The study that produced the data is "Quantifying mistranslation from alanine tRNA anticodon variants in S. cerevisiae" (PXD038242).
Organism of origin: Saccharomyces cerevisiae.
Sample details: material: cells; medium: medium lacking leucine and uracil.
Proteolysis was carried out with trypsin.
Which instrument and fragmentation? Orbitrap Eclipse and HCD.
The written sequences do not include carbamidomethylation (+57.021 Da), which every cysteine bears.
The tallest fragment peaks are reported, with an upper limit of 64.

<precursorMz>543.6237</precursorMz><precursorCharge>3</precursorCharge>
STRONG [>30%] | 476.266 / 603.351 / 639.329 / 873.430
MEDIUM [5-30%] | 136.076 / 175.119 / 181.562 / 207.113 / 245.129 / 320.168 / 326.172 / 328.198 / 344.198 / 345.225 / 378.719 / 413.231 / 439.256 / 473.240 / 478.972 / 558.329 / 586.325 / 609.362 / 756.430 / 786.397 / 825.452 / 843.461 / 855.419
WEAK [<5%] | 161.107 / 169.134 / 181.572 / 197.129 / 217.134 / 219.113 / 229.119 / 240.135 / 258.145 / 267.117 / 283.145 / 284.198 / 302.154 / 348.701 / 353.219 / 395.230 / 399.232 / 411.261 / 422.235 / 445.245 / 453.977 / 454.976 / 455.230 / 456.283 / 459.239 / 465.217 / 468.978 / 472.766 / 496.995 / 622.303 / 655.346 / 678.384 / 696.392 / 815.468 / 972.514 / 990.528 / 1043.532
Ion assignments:
639.33,y4
476.27,y3
873.43,y6
786.40,y5
136.08,Y immonium
473.24,b4
586.33,b5
345.23,y2
825.45,b7-H2O
326.17,PVE internal
175.12,y1
558.33,a5
843.46,b7
439.26,PVEI internal
756.43,b6
328.20,y2-NH3
413.23,b7-H2O++
320.17,y4++
609.36,PVEIK[Acetyl] internal
245.13,b2
855.42,y6-H2O
378.72,b6++
344.20,b3
459.24,y3-NH3
217.13,a2
422.24,b7++
169.13,PV-CO internal
197.13,PV internal
622.30,y4-NH3
284.20,IK[Acetyl] internal
229.12,VE internal
258.15,K[Acetyl]S internal
696.39,PVEIK[Acetyl]S internal
302.15,MK[Acetyl] internal
445.25,a4
1043.53,y7
240.14,K[Acetyl]S-H2O internal
990.53,b8
815.47,a7
465.22,YMK[Acetyl] internal
455.23,b4-H2O
972.51,b8-H2O
Putative peptide: FPVEIK[Acetyl]SFYMK[Acetyl]R (90%)
Modified residues: acetylation on K6 and acetylation on K11 | Precursor error: +3.7 ppm | Matched intensity: 83% | Cleavages seen: 10 of 11 | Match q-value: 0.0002 | Protein match: Asparagine--tRNA ligase, cytoplasmic (DED81, P38707) | Protein positions: 446-457 | Organism: Saccharomyces cerevisiae | Observed mass: 1627.849 Da | Order not shown by the fragments: F1-P2